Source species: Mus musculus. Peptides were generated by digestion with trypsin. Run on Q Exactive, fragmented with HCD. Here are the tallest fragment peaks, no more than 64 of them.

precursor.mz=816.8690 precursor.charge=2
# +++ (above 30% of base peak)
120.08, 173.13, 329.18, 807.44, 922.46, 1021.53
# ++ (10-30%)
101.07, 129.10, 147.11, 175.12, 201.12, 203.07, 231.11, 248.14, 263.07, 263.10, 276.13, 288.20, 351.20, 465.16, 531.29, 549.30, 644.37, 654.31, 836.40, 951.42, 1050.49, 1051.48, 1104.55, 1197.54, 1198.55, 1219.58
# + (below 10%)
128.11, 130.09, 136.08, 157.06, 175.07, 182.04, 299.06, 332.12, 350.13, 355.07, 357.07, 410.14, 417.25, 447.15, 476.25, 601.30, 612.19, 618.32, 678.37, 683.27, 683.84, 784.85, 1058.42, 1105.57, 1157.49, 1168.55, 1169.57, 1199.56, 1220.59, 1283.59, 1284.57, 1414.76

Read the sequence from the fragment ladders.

The neutral mass is 1631.723 Da for the 2+ precursor at m/z 816.8690.

Here is the y series, read from the C-terminus and starting from water plus a proton (19.018):
y1 175.12: +156.10 = R
y2 288.20: +113.08 = L/I
y3 417.25: +129.05 = E
y4 531.29: +114.04 = N
y5 644.37: +113.08 = L/I
y6 807.44: +163.07 = Y
y7 922.46: +115.02 = D
y8 1021.53: +99.07 = V
y9 1168.55: +147.02 = M(+15.99)
y10 1283.59: +115.04 = D
From the last y ion up to MH+: 349.14 = a gap consistent with W + Y

The b ions, taken from the N-terminus, build up from a proton (1.007):
b2 203.07: +202.06 = a gap consistent with A + M, or D + S
b3 350.13: +147.06 = F
b4 465.16: +115.03 = D
b5 612.19: +147.03 = M(+15.99)

From these steps alone: (202.06 Da)FDM(ox)VDYLNELR. Any L could be I.

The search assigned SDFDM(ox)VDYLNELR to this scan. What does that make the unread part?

SD weighs 202.059, for the gap of 202.06.
The peptide's calculated mass is 1631.714 Da.

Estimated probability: 0.90
Peak annotations: 120.08: imm(F); 136.08: imm(Y); 175.07: a2; 175.12: y1; 203.07: b2; 263.07: int(DM(ox)); 263.10: int(DF); 288.20: y2; 332.12: b3-H2O; 350.13: b3; 410.14: int(FDM(ox)); 417.25: y3; 447.15: b4-H2O; 465.16: b4; 531.29: y4; 612.19: b5; 644.37: y5; 807.44: y6; 922.46: y7; 1021.53: y8; 1168.55: y9; 1283.59: y10